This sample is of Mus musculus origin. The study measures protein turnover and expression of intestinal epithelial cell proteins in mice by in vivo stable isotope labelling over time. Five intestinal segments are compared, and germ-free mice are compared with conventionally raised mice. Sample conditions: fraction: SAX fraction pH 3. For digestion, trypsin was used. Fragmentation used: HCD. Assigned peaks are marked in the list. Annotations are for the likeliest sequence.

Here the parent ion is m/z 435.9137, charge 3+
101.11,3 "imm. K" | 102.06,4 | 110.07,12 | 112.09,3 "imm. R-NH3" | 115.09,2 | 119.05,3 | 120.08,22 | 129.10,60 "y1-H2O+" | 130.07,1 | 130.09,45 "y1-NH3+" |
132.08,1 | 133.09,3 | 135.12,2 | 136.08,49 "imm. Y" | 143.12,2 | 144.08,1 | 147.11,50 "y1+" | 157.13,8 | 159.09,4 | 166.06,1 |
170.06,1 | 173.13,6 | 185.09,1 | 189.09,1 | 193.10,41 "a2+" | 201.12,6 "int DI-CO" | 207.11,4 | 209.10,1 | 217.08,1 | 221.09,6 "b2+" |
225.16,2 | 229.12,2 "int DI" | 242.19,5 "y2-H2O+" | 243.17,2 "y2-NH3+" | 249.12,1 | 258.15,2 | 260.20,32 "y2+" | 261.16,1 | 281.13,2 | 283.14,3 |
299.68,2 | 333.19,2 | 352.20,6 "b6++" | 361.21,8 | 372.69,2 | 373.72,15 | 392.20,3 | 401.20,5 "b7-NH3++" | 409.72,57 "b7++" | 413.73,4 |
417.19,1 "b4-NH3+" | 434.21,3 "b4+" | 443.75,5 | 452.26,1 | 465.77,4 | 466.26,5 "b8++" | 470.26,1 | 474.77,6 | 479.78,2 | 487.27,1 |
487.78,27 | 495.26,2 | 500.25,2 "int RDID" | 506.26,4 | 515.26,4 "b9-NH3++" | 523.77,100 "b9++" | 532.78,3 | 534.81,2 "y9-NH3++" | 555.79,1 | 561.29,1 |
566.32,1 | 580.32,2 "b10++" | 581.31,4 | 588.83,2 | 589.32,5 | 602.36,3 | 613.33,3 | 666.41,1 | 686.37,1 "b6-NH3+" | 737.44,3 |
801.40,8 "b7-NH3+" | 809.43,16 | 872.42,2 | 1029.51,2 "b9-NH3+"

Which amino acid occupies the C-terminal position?
Lysine (K).

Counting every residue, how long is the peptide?
11 residues long.

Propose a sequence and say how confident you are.
GYGRIRDIDLK (very high, 99%)

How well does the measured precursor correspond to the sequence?
m/z (calc) = 435.9140; error = -0.6 ppm.

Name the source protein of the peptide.
Serine/arginine-rich splicing factor 5 (Srsf5, O35326), residues 26 to 36.